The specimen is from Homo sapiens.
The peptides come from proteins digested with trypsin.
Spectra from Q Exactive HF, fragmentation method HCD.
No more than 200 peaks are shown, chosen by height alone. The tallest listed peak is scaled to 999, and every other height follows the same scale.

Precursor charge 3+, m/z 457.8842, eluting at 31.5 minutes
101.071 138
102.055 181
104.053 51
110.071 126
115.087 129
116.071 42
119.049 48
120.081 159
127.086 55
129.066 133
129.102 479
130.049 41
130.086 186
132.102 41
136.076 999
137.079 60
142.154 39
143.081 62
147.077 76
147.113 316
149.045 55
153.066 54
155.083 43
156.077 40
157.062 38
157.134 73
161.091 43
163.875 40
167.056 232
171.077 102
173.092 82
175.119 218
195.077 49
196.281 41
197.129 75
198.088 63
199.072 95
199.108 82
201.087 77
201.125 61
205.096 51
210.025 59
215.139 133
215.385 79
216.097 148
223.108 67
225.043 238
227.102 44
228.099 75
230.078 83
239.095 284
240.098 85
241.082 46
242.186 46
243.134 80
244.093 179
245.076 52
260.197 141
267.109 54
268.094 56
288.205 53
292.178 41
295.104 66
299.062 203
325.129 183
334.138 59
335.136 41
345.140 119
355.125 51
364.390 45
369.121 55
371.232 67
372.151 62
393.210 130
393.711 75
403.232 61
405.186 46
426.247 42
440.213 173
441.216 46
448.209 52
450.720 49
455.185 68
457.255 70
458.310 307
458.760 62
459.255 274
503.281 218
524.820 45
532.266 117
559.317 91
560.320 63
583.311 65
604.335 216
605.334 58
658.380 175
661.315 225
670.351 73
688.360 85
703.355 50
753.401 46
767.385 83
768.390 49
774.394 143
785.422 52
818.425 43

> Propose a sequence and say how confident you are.
QSSSTNYTNELK (very strong, 99%)

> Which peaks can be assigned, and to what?
147.113 (y1); 260.197 (y2); 503.281 (y4); 604.335 (y5); 767.385 (y6); 216.097 (b2); 129.102 (y1-H2O); 130.086 (y1-NH3); 242.186 (y2-H2O); 371.232 (y3-H2O); 198.088 (b2-H2O); 199.072 (b2-NH3); 372.151 (b4-H2O); 101.071 (a1); 345.140 (internal-TNE); 102.055 (imm. E); 136.076 (imm. Y); 137.079 (imm. Y iso1); 605.334 (y5 iso1); 768.390 (y6 iso1)

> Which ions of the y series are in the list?
y1, y2, y4, y5 and y6.